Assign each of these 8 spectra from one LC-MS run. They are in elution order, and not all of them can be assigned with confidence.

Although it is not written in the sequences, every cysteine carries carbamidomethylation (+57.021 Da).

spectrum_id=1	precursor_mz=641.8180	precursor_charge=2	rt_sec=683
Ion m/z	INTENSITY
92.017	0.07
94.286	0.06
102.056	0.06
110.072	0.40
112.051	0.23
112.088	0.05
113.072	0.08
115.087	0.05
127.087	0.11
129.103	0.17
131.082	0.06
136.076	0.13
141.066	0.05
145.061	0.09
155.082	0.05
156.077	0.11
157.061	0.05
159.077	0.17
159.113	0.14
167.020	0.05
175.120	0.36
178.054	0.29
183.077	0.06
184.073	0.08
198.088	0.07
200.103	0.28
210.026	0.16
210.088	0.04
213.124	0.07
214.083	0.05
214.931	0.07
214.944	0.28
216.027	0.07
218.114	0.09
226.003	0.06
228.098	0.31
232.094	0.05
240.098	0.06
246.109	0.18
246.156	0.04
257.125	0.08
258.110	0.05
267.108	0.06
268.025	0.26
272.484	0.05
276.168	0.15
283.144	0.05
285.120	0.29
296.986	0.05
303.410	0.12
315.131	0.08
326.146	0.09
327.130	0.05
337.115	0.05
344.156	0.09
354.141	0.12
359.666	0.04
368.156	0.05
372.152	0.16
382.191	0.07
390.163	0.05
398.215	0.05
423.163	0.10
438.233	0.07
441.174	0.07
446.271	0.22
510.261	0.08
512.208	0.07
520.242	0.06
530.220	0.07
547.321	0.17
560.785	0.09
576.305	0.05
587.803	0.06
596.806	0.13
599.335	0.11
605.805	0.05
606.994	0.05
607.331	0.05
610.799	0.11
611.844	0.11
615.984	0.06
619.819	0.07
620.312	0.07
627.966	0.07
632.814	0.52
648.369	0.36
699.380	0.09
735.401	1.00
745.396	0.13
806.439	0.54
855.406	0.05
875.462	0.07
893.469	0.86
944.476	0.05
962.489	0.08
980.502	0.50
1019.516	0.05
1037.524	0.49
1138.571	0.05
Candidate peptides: {"SGTGSSASTTGITR": 0.99}
Protein: Putative Type IV pili biogenesis protein PilQ (NITINOP_1772, A0A0S4KWF1)
Position in protein: 464-477
Order not fixed by the main ion series: S1-G2, G11-I12
Peak identities:
* 735.40 = y7
* 893.47 = y9
* 806.44 = y8
* 632.81 = precursor-H2O++
* 980.50 = y10
* 1037.52 = y11
* 648.37 = y6
* 175.12 = y1
* 228.10 = b3-H2O
* 285.12 = b4-H2O
* 446.27 = y4
* 246.11 = b3
* 159.08 = internal GT
* 547.32 = y5
* 372.15 = b5-H2O
* 276.17 = y2
* 560.79 = y12-H2O++
* 218.11 = a3
* 145.06 = b2
* 962.49 = y10-H2O
* 510.26 = y11-H2O++
* 875.46 = y9-H2O
* 438.23 = y9-H2O++
* 530.22 = b7-H2O
* 131.08 = internal GT-CO
* 112.09 = immonium R-NH3
* 232.09 = internal GSS
* 1138.57 = y12
* 141.07 = internal GT-H2O
* 1019.52 = y11-H2O
* 390.16 = b5
* 214.08 = internal GSS-H2O

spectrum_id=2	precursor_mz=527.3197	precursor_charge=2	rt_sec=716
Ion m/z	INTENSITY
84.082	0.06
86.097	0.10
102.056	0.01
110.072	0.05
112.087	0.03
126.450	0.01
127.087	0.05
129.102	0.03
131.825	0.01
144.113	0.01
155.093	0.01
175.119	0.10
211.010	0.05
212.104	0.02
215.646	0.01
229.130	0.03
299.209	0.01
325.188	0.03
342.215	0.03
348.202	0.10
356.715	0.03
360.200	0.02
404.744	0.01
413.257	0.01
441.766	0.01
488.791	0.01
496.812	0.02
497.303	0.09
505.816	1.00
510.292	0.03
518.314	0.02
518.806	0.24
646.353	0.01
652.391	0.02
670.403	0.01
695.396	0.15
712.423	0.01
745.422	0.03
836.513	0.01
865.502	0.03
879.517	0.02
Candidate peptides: {"K[Carbamyl]GLPVRGQR": 0.60, "[Carbamyl]-KGLPVRGQR": 0.30}
Protein: Small ribosomal subunit protein uS13 (rpsM, A0A0S4KUC8)
Position in protein: 94-102
Peak identities for the first candidate:
* 518.81 = precursor-NH3++
* 695.40 = y6-NH3
* 175.12 = y1
* 86.10 = immonium L/I
* 348.20 = y6-NH3++
* 356.72 = y6++
* 229.13 = b2
* 112.09 = immonium R-NH3
* 865.50 = y8-NH3
* 325.19 = b3-NH3
* 342.22 = b3
* 360.20 = y3
* 879.52 = b8
* 518.31 = precursor-H2O++
* 212.10 = b2-NH3
* 144.11 = a1
* 712.42 = y6
* 441.77 = y8++
* 413.26 = y7++
* 404.74 = y7-NH3++

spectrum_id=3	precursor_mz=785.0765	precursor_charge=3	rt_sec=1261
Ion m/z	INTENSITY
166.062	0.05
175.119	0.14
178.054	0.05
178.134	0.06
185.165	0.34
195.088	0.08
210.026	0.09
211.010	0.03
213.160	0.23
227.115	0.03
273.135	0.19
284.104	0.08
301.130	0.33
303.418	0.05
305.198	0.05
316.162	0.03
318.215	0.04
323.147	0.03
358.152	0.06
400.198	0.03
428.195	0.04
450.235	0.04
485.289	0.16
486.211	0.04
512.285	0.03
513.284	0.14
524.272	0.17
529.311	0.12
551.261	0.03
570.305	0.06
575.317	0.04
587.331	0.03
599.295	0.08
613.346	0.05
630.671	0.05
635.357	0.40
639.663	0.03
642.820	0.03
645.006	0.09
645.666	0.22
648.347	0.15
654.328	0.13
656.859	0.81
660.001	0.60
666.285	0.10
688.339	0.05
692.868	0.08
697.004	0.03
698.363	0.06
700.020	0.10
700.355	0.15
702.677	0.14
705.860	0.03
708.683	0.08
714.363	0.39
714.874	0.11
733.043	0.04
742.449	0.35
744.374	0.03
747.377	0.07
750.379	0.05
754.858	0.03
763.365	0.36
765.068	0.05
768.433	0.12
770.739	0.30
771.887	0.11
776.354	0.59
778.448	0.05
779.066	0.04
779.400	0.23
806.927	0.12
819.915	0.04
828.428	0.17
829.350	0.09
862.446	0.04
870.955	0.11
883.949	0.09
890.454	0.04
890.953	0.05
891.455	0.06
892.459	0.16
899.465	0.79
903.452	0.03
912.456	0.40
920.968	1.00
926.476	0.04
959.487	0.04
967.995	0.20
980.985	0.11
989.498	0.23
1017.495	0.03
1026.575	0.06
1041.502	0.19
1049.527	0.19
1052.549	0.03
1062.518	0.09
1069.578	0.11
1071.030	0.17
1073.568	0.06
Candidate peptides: {"LVYHGQLDDSRPGNTK[Carbamyl]PVTGR": 0.55}
Peak identities:
* 920.97 = y17++
* 656.86 = y12++
* 660.00 = y18+++
* 912.46 = y17-NH3++
* 185.17 = a2
* 301.13 = internal YH
* 989.50 = y18++
* 779.40 = precursor-NH3+++
* 213.16 = b2
* 1041.50 = b9
* 273.14 = internal YH-CO
* 828.43 = y15++
* 1071.03 = y19++
* 892.46 = y16++
* 485.29 = a4
* 648.35 = y12-NH3++
* 513.28 = b4
* 175.12 = y1
* 529.31 = y5
* 980.99 = y18-NH3++
* 771.89 = y14++
* 1069.58 = y10
* 1062.52 = y19-NH3++
* 883.95 = y16-NH3++
* 195.09 = internal HG
* 747.38 = y20+++
* 570.31 = b5
* 358.15 = internal YHG
* 698.36 = b6
* 613.35 = y11++
* 486.21 = internal YHGQ
* 779.07 = precursor-H2O+++
* 819.92 = y15-NH3++
* 926.48 = b8
* 323.15 = internal HGQ
* 316.16 = y3-NH3
* 512.29 = y5-NH3
* 400.20 = internal VYH
* 642.82 = b11++
* 1052.55 = y10-NH3
* 705.86 = y13-NH3++

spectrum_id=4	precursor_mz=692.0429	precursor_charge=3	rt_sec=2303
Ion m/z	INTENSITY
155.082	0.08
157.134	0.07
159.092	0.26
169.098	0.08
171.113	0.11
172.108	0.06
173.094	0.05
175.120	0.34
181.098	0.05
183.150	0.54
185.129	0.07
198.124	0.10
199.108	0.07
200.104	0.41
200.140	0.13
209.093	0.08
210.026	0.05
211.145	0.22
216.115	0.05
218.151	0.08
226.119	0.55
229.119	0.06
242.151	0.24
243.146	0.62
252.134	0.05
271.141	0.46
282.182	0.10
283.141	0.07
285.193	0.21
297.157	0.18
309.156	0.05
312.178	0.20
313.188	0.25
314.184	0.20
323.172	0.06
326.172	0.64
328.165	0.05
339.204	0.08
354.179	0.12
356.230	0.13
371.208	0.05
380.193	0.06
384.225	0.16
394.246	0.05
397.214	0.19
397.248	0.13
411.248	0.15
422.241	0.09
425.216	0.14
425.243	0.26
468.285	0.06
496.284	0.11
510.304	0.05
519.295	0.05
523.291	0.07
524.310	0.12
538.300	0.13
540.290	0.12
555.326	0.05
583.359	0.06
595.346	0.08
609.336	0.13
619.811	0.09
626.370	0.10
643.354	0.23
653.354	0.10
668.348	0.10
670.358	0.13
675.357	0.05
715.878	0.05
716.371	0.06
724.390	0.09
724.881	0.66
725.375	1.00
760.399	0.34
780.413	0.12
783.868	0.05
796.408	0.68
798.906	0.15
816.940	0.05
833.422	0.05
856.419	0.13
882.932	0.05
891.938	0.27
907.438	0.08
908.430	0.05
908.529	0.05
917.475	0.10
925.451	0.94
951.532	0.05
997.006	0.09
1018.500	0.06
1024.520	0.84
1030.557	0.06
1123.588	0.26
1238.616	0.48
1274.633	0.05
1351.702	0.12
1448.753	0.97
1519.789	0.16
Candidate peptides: {"AK[Carbamyl]AGAIAPIDVVEAGQEVHR": 0.80, "[Carbamyl]-AKAGAIAPIDVVEAGQEVHR": 0.10}
Protein: Putative Outer membrane efflux protein (NITINOP_0562, A0A0S4KV70)
Position in protein: 222-241
Peak identities for the first candidate:
* 725.38 = y6
* 1448.75 = y13
* 925.45 = y8
* 1024.52 = y9
* 796.41 = y7
* 724.88 = y13++
* 326.17 = internal PID
* 243.15 = b2
* 226.12 = b2-NH3
* 183.15 = internal PI-CO
* 1238.62 = y11
* 200.10 = internal AGA
* 175.12 = y1
* 760.40 = y14++
* 1123.59 = y10
* 425.24 = internal PIDV
* 313.19 = internal AGAI
* 242.15 = internal GAI
* 211.15 = internal PI
* 312.18 = y2
* 314.18 = b3
* 297.16 = b3-NH3
* 1519.79 = y14
* 411.25 = y3
* 425.22 = b5-NH3
* 609.34 = b7-NH3
* 538.30 = b6-NH3
* 524.31 = internal PIDVV
* 540.29 = y4
* 1351.70 = y12
* 354.18 = b4-NH3
* 282.18 = internal IAP
* 626.37 = b7
* 668.35 = y5
* 653.35 = internal PIDVVE
* 619.81 = y11++
* 169.10 = internal AP
* 907.44 = y8-H2O
* 185.13 = internal AI
* 157.13 = internal AI-CO
* 716.37 = y13-NH3++
* 229.12 = internal ID
* 555.33 = b6
* 816.94 = y15++
* 371.21 = b4
* 951.53 = b10
* 908.43 = y8-NH3
* 715.88 = y13-H2O++

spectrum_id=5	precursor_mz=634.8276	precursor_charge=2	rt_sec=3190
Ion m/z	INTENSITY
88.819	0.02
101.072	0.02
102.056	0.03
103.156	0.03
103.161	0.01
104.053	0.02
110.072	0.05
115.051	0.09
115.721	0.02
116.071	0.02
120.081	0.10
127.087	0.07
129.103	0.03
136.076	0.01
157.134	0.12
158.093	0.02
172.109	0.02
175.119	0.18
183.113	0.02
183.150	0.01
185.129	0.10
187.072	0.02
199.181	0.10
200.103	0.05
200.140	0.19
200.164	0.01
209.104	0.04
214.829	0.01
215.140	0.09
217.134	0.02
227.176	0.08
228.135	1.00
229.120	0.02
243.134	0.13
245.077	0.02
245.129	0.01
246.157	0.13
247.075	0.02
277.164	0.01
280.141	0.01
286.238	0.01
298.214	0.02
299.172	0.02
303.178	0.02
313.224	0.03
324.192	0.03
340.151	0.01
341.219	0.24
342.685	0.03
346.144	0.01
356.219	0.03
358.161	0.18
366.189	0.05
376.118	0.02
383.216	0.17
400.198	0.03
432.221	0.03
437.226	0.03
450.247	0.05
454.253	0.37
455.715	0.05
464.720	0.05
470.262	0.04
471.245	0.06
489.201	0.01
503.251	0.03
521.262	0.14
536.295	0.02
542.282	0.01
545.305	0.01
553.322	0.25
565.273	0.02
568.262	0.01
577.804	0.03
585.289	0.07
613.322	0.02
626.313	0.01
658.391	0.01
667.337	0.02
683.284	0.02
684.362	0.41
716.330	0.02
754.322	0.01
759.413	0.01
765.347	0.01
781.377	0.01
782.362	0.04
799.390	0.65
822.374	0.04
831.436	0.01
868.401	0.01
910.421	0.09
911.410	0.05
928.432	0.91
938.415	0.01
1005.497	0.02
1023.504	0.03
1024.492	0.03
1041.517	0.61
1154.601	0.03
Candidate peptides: {"[Carbamyl]-AILEDMVAHAR": 0.90}
Protein: MPN domain-containing protein (NITINOP_3047, A0A0S4KUC3)
Position in protein: 9-19
Order not fixed by the main ion series: none
Peak identities:
* 228.14 = b2
* 928.43 = y8
* 799.39 = y7
* 1041.52 = y9
* 684.36 = y6
* 454.25 = y4
* 553.32 = y5
* 341.22 = b3
* 200.14 = a2
* 175.12 = y1
* 358.16 = internal LED
* 383.22 = y3
* 521.26 = y9++
* 243.13 = internal LE
* 246.16 = y2
* 199.18 = internal IL-CO
* 115.05 = b1
* 910.42 = y8-H2O
* 215.14 = internal LE-CO
* 227.18 = internal IL
* 585.29 = b5
* 471.25 = internal ILED
* 455.72 = y8-H2O++
* 366.19 = y3-NH3
* 110.07 = immonium H
* 911.41 = y8-NH3
* 464.72 = y8++
* 209.10 = internal AH
* 782.36 = y7-NH3
* 470.26 = b4
* 1024.49 = y9-NH3
* 400.20 = y7++
* 313.22 = a3
* 577.80 = y10++
* 356.22 = internal ILE
* 1154.60 = y10
* 102.06 = immonium E
* 1023.50 = b9
* 342.69 = y6++
* 503.25 = b9-H2O++
* 437.23 = y4-NH3
* 245.08 = internal ED
* 667.34 = y6-NH3
* 158.09 = y1-NH3
* 716.33 = b6
* 376.12 = internal EDM
* 247.08 = internal DM
* 104.05 = immonium M
* 536.30 = y5-NH3
* 489.20 = internal LEDM
* 277.16 = y5++
* 340.15 = internal LED-H2O
* 346.14 = internal DMV
* 280.14 = internal AHA
* 626.31 = precursor-NH3++
* 781.38 = y7-H2O

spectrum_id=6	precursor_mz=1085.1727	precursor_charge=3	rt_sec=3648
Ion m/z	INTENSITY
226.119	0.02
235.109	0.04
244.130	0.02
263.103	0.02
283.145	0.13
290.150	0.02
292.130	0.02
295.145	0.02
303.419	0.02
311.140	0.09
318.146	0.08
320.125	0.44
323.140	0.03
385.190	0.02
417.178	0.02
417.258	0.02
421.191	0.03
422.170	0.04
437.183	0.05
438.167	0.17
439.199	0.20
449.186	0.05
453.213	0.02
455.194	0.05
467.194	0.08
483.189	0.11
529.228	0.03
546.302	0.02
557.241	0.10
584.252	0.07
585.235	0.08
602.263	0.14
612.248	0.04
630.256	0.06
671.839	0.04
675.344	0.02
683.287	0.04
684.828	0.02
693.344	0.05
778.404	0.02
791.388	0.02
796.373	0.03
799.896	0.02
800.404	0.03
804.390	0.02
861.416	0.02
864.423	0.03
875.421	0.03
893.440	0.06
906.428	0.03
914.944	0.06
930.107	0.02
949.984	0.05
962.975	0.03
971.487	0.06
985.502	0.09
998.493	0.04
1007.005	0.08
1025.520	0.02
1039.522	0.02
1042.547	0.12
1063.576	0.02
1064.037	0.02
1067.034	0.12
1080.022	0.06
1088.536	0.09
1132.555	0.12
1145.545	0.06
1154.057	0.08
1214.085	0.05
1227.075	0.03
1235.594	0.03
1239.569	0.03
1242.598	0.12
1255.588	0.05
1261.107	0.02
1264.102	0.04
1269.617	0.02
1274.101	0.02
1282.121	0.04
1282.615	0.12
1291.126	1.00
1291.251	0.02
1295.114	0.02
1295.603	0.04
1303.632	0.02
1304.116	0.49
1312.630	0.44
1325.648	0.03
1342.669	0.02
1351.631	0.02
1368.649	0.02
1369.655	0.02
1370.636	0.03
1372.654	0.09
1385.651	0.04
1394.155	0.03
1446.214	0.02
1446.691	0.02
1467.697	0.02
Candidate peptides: not identified

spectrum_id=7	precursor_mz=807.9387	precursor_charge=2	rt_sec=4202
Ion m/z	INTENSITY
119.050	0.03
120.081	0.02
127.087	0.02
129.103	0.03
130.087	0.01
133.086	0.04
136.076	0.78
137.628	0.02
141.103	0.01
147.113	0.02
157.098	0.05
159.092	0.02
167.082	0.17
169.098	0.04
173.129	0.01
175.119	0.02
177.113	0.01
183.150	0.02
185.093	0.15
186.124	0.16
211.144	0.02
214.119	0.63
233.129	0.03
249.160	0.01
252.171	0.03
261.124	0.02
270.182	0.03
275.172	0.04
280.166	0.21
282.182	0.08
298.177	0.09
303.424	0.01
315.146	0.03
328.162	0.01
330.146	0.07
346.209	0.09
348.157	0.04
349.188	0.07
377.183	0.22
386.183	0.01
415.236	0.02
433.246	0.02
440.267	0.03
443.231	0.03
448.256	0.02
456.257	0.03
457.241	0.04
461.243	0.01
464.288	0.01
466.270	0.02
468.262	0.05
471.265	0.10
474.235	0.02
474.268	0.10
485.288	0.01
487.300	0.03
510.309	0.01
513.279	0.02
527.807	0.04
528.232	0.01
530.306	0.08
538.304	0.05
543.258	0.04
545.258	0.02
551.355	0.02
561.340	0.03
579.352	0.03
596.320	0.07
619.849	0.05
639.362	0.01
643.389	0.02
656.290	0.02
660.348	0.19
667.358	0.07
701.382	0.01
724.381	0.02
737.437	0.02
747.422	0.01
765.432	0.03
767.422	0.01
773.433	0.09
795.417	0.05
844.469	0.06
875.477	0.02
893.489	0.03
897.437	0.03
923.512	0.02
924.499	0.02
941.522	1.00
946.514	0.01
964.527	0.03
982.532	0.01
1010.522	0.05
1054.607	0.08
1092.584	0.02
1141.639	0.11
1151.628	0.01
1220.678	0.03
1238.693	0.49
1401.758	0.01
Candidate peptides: {"[Carbamyl]-GIYPSLPALWQAGAK": 0.85}
Protein: Putative Iron(III) dicitrate transport protein FecA (NITINOP_1884, A0A0S4KUJ1)
Position in protein: 773-787
Order not fixed by the main ion series: G1-I2, G13-A14
Peak identities:
* 941.52 = y9
* 136.08 = immonium Y
* 214.12 = b2
* 1238.69 = y12
* 377.18 = b3
* 280.17 = internal PSL-H2O
* 660.35 = y6
* 167.08 = internal PS-H2O
* 186.12 = a2
* 185.09 = internal PS
* 1141.64 = y11
* 474.27 = y5
* 471.27 = y9++
* 346.21 = y4
* 298.18 = internal PSL
* 773.43 = y7
* 282.18 = internal LPA
* 1054.61 = y10
* 330.15 = internal YPS-H2O
* 596.32 = internal PALWQ
* 349.19 = a3
* 667.36 = internal PALWQA
* 844.47 = y8
* 157.10 = internal PS-CO
* 468.26 = internal PALW
* 619.85 = y12++
* 169.10 = internal PA
* 457.24 = y5-NH3
* 527.81 = y10++
* 275.17 = y3
* 348.16 = internal YPS
* 543.26 = b5-H2O
* 1220.68 = y12-H2O
* 129.10 = y1-H2O
* 579.35 = internal PSLPAL
* 233.13 = internal YP-CO
* 315.15 = internal WQ
* 261.12 = internal YP
* 924.50 = y9-NH3
* 183.15 = internal LP-CO
* 147.11 = y1
* 466.27 = internal PSLPA
* 211.14 = internal LP
* 159.09 = immonium W
* 474.24 = b4
* 701.38 = y13++
* 1401.76 = y13
* 130.09 = y1-NH3
* 141.10 = internal PA-CO
* 461.24 = internal IYPS
* 328.16 = internal QAGA
* 386.18 = internal WQA

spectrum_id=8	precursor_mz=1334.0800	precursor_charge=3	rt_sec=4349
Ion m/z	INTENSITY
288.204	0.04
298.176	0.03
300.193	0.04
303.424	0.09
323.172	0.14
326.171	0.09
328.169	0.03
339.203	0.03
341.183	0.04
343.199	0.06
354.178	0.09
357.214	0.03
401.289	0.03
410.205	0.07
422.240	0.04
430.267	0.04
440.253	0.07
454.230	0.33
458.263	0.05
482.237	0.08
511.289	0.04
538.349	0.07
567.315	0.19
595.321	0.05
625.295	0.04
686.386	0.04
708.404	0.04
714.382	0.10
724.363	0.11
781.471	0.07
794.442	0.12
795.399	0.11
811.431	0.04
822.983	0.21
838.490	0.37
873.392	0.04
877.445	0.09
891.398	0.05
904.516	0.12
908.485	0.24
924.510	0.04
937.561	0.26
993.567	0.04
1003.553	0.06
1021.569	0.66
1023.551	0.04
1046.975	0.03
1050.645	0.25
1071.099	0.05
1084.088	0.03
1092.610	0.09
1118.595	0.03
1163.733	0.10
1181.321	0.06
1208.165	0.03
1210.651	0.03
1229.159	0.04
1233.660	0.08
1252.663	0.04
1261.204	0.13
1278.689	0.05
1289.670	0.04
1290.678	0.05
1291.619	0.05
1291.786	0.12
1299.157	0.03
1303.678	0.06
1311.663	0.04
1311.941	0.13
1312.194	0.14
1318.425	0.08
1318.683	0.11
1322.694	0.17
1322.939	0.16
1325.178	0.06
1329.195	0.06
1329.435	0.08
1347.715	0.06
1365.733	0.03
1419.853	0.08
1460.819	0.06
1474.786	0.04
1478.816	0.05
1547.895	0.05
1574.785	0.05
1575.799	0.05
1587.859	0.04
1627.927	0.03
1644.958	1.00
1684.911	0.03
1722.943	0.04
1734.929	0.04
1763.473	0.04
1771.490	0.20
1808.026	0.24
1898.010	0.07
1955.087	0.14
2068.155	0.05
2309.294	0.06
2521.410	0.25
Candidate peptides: {"SIVGTPPQSGGTVALIPDLQLFYPQQQIIVGGSVHLLR selected as M+1": 0.99}
Protein: Putative Outer membrane efflux protein (NITINOP_0491, A0A0S4KT17)
Position in protein: 130-167
Order not fixed by the main ion series: S1-V3, P7-A14, P17-D18, L19-Q20, G32-V34, L37-R38
Peak identities:
* 1644.96 = y15
* 838.49 = y8
* 454.23 = internal PDLQ
* 937.56 = y9
* 1050.65 = y10
* 2521.41 = y22
* 1808.03 = y16
* 822.98 = y15++
* 1771.49 = y33++
* 567.32 = internal PDLQL
* 1955.09 = y17
* 323.17 = internal PPQ
* 1261.20 = y22++
* 1291.79 = y12
* 904.52 = y16++
* 714.38 = internal PDLQLF
* 1163.73 = y11
* 354.18 = internal PQQ
* 326.17 = internal IPD
* 1419.85 = y13
* 482.24 = internal PQQQ
* 410.21 = internal PPQS
* 538.35 = y4
* 781.47 = y7
* 440.25 = b5-H2O
* 1460.82 = b16-H2O
* 2309.29 = y20
* 1347.72 = b15-H2O
* 1478.82 = b16
* 1547.90 = y14
* 2068.16 = y18
* 458.26 = b5
* 595.32 = internal PQQQI
* 288.20 = y2
* 300.19 = b3
* 430.27 = a5
* 1722.94 = y32++
* 1252.66 = b14
* 708.40 = internal PQQQII
* 339.20 = b4-H2O
* 1627.93 = y15-NH3
* 401.29 = y3
* 1365.73 = b15
* 357.21 = b4

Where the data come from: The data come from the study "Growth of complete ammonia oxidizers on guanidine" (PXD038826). Sample: Candidatus Nitrospira inopinata. The protease here was trypsin. Fragmentation: HCD; instrument: Q Exactive HF.